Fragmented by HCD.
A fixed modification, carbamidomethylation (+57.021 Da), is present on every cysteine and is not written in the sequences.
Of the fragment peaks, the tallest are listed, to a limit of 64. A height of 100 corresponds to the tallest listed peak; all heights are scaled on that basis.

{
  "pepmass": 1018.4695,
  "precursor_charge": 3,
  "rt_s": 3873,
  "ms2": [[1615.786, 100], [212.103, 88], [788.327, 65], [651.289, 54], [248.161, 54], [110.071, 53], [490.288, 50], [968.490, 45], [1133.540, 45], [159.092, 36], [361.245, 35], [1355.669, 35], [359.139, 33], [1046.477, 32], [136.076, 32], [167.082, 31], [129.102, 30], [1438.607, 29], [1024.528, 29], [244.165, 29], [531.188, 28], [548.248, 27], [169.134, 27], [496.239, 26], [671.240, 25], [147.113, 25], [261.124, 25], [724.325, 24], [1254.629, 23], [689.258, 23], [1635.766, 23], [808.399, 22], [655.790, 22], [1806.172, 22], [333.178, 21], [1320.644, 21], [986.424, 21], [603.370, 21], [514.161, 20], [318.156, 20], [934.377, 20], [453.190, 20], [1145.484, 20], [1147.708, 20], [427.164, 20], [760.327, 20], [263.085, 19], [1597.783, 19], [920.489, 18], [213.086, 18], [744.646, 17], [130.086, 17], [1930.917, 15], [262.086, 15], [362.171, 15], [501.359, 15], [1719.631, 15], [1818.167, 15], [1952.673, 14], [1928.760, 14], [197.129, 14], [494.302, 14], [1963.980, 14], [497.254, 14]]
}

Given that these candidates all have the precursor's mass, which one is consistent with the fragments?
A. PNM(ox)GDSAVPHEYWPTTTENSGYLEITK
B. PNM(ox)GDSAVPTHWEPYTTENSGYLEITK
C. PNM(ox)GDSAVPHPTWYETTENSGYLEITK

Choice B, PNM(ox)GDSAVPTHWEPYTTENSGYLEITK. Matching b and y ions: 14 for A, 19 for B and 14 for C.

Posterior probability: 99%
What each peak is:
- immonium H, 110.07
- y1-H2O, 129.10
- y1-NH3, 130.09
- immonium Y, 136.08
- y1, 147.11
- immonium W, 159.09
- VP-CO internal, 169.13
- VP internal, 197.13
- b2, 212.10
- y2, 248.16
- PY internal, 261.12
- NM(ox) internal, 262.09
- b3, 359.14
- y3, 361.25
- PYT internal, 362.17
- HWE internal, 453.19
- y4, 490.29
- b5-NH3, 514.16
- b5, 531.19
- y5, 603.37
- PTHWE internal, 651.29
- b7-H2O, 671.24
- b7, 689.26
- b8-CH4SO, 724.33
- a8, 760.33
- b8, 788.33
- y14²⁺, 808.40
- b10, 986.42
- y9, 1024.53
- y19²⁺, 1133.54
- y11, 1254.63
- y12, 1355.67
- b13, 1438.61
- y14-H2O, 1597.78
- y14, 1615.79
- y16, 1930.92